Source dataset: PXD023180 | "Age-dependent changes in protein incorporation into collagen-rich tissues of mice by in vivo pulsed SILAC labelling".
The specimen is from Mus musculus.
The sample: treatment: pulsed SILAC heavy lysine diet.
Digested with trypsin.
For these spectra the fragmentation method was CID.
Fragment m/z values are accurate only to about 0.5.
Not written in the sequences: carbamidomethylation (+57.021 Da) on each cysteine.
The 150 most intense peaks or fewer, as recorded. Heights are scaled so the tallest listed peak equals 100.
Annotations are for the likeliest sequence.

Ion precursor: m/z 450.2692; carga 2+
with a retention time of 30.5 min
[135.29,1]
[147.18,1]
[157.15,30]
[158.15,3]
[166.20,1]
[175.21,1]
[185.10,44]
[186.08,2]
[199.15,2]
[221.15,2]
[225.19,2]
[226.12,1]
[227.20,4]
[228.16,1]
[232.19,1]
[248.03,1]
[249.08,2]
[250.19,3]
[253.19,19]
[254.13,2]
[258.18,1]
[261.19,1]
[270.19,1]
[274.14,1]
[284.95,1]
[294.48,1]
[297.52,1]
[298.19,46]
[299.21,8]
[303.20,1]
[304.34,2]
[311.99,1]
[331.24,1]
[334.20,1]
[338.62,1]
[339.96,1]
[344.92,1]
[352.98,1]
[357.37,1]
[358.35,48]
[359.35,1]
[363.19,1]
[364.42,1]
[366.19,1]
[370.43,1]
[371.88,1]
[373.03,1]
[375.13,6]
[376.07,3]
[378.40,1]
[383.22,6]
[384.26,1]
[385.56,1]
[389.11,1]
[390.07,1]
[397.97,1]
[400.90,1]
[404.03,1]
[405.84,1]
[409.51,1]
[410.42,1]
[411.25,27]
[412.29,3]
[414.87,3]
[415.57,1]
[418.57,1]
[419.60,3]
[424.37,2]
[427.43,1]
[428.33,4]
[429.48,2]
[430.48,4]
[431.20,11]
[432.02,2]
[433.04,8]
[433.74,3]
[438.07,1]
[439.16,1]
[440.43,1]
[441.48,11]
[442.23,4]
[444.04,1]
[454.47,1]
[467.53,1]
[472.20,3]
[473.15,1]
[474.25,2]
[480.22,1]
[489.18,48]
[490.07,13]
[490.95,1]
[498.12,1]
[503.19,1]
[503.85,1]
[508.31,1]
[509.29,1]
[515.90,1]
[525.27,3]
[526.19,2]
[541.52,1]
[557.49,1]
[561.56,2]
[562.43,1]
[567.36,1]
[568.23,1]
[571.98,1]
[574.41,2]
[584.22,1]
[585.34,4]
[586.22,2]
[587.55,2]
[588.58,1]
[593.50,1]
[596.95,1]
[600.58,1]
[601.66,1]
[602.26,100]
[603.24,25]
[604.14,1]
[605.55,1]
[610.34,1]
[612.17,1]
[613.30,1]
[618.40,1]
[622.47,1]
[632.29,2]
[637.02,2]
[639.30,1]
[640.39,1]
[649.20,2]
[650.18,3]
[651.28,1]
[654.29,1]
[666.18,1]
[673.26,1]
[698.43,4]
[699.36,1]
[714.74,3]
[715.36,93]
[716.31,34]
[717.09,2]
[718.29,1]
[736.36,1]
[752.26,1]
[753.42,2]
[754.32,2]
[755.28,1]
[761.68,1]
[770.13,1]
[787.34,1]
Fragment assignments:
m/z 375.13: y3
m/z 489.18: y4
m/z 602.26: y5
m/z 715.36: y6
m/z 358.35: y6++
m/z 414.87: y7++
m/z 185.10: b2
m/z 298.19: b3
m/z 411.25: b4
m/z 525.27: b5
m/z 753.42: b7
m/z 472.20: y4-NH3
m/z 585.34: y5-NH3
m/z 698.43: y6-NH3
m/z 157.15: a2
m/z 383.22: a4
m/z 441.48: parent-H2O++
m/z 412.29: b4 isotope
m/z 473.15: y4-NH3 isotope
m/z 490.07: y4 isotope
m/z 586.22: y5-NH3 isotope
m/z 603.24: y5 isotope
m/z 699.36: y6-NH3 isotope
m/z 716.31: y6 isotope
Candidates, best first:
* ALILNNNK [high]
Calculated monoisotopic mass: 898.5236 Da; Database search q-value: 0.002; Source protein: Asporin (Aspn, Q99MQ4); Position in protein: 123-130